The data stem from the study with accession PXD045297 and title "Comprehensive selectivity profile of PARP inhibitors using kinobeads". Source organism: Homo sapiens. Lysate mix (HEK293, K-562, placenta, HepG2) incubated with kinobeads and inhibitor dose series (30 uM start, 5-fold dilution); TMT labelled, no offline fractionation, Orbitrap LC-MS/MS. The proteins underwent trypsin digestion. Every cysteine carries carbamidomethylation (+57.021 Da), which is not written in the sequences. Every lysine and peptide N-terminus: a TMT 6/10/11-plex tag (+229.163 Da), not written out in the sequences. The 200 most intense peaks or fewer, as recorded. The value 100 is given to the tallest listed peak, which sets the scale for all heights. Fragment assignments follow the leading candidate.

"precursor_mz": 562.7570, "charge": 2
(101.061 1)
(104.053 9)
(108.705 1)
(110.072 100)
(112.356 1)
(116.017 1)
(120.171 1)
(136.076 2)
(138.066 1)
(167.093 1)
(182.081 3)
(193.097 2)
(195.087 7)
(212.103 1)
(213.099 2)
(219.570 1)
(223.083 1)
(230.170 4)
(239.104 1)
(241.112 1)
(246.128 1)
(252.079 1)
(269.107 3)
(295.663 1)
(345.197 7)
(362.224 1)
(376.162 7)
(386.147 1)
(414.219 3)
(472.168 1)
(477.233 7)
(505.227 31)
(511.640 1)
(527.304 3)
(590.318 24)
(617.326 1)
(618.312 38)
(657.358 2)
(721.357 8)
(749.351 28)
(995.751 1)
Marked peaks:
182.081: y1 +Y
239.104: y2 +G
376.162: y3 +H
345.197: b1 +D
505.227: b2 +C
618.312: b3 +I
749.351: b4 +M
477.233: a2
590.318: a3
721.357: a4
167.093: internal HG-CO
195.087: internal HG
241.112: internal MH-CO
269.107: internal MH
104.053: imm(M)
110.072: imm(H)
136.076: imm(Y)
230.170: tag ion
Likeliest peptide: DCIMHGY (prob. 98%)
Calculated mass: 1123.4993 Da | Error: +0.1 ppm | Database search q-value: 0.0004 | Residues the ladder does not order: none